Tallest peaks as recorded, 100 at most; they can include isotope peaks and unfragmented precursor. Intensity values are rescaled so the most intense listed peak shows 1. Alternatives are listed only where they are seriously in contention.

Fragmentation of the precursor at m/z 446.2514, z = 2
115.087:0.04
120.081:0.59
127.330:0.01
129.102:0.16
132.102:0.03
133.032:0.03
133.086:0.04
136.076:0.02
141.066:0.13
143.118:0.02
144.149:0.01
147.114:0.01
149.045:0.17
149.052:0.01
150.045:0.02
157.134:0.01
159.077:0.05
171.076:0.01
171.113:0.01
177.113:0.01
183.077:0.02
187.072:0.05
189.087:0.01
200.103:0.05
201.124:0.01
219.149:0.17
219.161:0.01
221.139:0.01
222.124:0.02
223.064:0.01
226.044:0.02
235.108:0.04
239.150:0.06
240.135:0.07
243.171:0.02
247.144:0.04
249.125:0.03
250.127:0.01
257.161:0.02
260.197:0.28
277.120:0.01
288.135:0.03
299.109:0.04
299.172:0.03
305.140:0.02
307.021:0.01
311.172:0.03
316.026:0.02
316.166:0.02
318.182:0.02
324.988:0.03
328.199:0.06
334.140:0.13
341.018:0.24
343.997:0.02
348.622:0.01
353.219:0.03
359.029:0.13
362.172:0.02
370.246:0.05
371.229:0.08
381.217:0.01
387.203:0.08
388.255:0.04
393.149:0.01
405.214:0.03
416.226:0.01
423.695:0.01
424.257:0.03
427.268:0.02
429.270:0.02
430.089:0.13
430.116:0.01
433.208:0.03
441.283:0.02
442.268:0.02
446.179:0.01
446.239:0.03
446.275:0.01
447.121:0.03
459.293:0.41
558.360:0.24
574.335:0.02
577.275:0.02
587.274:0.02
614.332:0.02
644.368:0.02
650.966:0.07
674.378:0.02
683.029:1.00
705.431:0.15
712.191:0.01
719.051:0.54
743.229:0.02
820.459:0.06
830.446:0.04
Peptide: ADFVAQKL (very high)
Mods: none | Protein: Zinc finger protein 576 (ZNF576, Q9H609) | Position in protein: 59-66 | Protein's organism: Homo sapiens | Measured neutral mass: 890.488 Da
Interpreted peaks:
immonium F 120.081
y1 132.102
a2 159.077
b2 187.072
y2-NH3 243.171
y2 260.197
int(VAQ) 299.172
int(FVA) 318.182
int(AQK) 328.199
b3 334.140
y6^2+ 353.219
int(DFV) 362.172
y3-H2O 370.246
y3-NH3 371.229
y3 388.255
a4 405.214
int(VAQK) 427.268
b4 433.208
y4-H2O 441.283
y4-NH3 442.268
int(FVAQ) 446.239
y4 459.293
y5 558.360
y6 705.431
y7 820.459

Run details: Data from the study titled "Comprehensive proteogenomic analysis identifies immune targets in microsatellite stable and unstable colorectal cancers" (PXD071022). The biological material was derived from Homo sapiens. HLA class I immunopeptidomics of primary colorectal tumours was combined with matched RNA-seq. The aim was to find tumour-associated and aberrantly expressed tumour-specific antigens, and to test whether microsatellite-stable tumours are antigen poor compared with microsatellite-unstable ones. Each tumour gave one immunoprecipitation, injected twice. Experimental condition: material: primary tumor tissue (large intestine); clinical group: colorectal adenocarcinoma; extract: HLA class I peptides (W6/32 immunoprecipitation). Data were acquired on peptides that had not been treated with a protease. For these measurements the instrument was Orbitrap Ascend.